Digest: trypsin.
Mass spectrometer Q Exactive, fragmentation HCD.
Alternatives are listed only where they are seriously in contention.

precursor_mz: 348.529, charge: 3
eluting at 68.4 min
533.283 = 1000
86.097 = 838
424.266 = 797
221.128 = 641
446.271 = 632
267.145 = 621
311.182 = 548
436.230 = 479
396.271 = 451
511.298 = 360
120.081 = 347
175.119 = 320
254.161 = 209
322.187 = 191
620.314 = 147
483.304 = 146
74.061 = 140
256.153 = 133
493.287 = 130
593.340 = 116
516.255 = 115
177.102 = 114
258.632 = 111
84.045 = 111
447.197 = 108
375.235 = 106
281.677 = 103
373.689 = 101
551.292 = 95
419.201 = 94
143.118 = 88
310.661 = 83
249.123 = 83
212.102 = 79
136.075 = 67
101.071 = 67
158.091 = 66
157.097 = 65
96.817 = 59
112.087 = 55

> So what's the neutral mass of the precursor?
1042.565 Da, which is the difference m/z − 1.00728 multiplied by 3.

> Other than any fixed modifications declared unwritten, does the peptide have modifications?
No, none to report.

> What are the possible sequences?
RPGISPNFR
Posterior probability: 99%
Alternatives: none close

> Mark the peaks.
immonium L/I 86.097
immonium R-NH3 112.087
immonium F 120.081
y1-NH3 158.091
y1 175.119
int PN 212.102
b2 254.161
b5 2+ 256.153
y4-NH3 2+ 258.632
y4 2+ 267.145
y5 2+ 310.661
b3 311.182
y2 322.187
a4 396.271
y3-NH3 419.201
b4 424.266
y3 436.230
a5 483.304
b5-H2O 493.287
b5 511.298
y4-NH3 516.255
y4 533.283
y5 620.314

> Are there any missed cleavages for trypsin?
None were missed.

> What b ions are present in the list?
b2, b3, b4 and b5.

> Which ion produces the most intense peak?
Peak m/z 533.283 -> y4: the last 4 residues (PNFR), charge 1+.